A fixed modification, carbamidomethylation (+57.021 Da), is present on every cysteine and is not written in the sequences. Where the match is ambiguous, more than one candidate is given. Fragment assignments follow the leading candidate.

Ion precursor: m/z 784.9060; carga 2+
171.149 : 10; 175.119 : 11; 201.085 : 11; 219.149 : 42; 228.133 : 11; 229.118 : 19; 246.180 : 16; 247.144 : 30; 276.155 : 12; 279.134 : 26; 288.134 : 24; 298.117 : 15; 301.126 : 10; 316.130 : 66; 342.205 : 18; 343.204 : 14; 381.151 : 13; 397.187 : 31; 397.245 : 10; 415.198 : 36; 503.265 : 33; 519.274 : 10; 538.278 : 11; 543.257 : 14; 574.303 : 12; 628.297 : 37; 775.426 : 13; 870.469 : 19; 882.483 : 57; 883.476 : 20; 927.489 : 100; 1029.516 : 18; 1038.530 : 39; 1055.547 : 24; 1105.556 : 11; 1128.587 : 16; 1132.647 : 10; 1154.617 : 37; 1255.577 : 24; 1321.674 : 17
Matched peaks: 228.133 -> internal VQ; 246.180 -> y2; 288.134 -> a2; 298.117 -> b2-H2O; 316.130 -> b2; 397.187 -> b3-H2O; 415.198 -> b3; 519.274 -> y11-H2O(2+); 870.469 -> y9; 927.489 -> y10; 1038.530 -> y11-NH3; 1055.547 -> y11; 1154.617 -> y12
Possible sequences:
1. EWVVQGPGENAGVVK, high, 90%
Modifications: none | Theoretical neutral mass: 1567.7995 Da | Precursor mass error: -1.3 ppm | Bonds covered: 6 of 14 | Source protein: Phosphoribosylformylglycinamidine synthase subunit PurL (purL, O67691) | Position in protein: 59-73 | Observed mass: 1567.797 Da | Termini: one end was not made by the enzyme | Residues the ladder does not order: E1-W2, P7-V13, V14-K15

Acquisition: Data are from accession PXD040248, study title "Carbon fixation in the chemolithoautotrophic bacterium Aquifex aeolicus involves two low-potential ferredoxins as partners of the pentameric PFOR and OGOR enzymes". The specimen is from Aquifex aeolicus. Cells lysed, total soluble and membrane proteins solubilised in 5% SDS, trypsin digested on S-Trap micro columns; nano-LC C18 (EASY-spray) on Q Exactive Plus, top-10 data-dependent acquisition, Proteome Discoverer/Sequest search. Proteolytic enzyme: trypsin. Dissociation method: HCD.